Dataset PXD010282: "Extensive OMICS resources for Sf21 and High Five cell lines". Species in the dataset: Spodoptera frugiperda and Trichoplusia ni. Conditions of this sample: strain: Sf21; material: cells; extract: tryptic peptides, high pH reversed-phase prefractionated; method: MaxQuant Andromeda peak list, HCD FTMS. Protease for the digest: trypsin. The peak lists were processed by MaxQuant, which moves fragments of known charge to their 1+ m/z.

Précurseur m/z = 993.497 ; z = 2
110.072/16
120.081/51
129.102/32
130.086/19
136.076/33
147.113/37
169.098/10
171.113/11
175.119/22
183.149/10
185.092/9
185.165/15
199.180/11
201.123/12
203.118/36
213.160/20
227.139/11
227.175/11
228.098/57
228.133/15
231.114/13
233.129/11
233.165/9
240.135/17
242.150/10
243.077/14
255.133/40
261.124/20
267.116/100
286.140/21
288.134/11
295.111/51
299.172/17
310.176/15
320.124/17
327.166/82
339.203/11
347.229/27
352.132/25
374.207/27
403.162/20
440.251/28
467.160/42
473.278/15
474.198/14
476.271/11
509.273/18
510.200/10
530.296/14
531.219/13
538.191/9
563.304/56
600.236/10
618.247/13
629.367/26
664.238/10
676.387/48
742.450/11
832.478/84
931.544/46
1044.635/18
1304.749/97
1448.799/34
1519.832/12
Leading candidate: M(ox)FGDAGSPYLVGVISESLK, high, 99%
Modified residues: oxidation on M1
Formula: C89H140N20O29S
Matched intensity: 69%
Bond coverage: 13 of 18
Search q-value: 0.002
Stretches of unproven order: M1-F2, G6-S7, P8-Y9, G12-V13, S17-L18
Fragment annotation:
y1: 147.113
y3: 347.229
y4: 476.271
y5: 563.304
y6: 676.387
y8: 832.478
y9: 931.544
y10: 1044.635
y12: 1304.749
y14: 1448.799
y15: 1519.832
b2: 295.111
b3: 352.132
b4: 467.160
b5: 538.191
y1-H2O: 129.102
y1-NH3: 130.086
b2-CH4SO: 231.114
b3-CH4SO: 288.134
b4-CH4SO: 403.162
b5-CH4SO: 474.198
b6-CH4SO: 531.219
b7-CH4SO: 618.247
b7-H2O: 664.238
a2: 267.116
a5: 510.200
int SP: 185.092
int LV-CO: 185.165
int IS: 201.123
int LV: 213.160
int PY-CO: 233.129
int PY: 261.124
int FGD: 320.124
int PYL: 374.207
int PYLV: 473.278
int PYLVG: 530.296
int PYLVGV: 629.367
immonium F: 120.081
immonium Y: 136.076